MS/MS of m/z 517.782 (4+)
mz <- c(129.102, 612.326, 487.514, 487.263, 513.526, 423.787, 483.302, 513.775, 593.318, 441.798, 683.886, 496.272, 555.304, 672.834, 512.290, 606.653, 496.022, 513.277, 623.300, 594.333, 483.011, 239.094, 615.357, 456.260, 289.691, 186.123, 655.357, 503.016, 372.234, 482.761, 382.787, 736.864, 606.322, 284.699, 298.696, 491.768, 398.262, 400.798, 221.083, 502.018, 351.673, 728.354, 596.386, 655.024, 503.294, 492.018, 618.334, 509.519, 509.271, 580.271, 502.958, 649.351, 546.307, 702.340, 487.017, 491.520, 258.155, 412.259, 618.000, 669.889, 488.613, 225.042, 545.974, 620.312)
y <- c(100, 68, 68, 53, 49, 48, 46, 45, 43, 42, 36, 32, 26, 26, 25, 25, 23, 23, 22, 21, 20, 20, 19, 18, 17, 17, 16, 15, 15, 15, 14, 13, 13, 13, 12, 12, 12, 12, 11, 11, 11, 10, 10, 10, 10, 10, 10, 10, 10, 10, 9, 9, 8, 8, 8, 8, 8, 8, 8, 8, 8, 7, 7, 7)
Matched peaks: b2 = 258.155, b5-H2O(2+) = 289.691, b5(2+) = 298.696, y7(2+) = 351.673, b7(2+) = 412.259, b11(3+) = 456.260, b4 = 483.302, b12(3+) = 488.613, b13(3+) = 512.290, parent-H2O(4+) = 513.277, parent-NH3(4+) = 513.526, parent-NH3(4+) iso1 = 513.775, b14(3+) = 555.304, b15(3+) = 593.318, b5 = 596.386, b16(3+) = 612.326, b10(2+) = 615.357, y11(2+) = 623.300, b17(3+) = 655.024, b17(3+) iso1 = 655.357, y12(2+) = 672.834, b11(2+) = 683.886, y7 = 702.340, y13-NH3(2+) = 728.354, y13(2+) = 736.864
Interpretation: RTPKIQVYSRHPAENGKS (99%)
PTMs: none
Monoisotopic mass: 2067.0974 Da
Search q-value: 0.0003
Protein match: Beta-2-microglobulin (B2M, P61769)
Taxon: Homo sapiens
Neutral mass: 2067.099 Da
Stretches of unproven order: R1-T2, P3-K4, Y8-R10

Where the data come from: The sample material stems from Homo sapiens. Protease treatment was omitted before the peptides were measured. The spectra come from LTQ Orbitrap, and fragmentation was by HCD.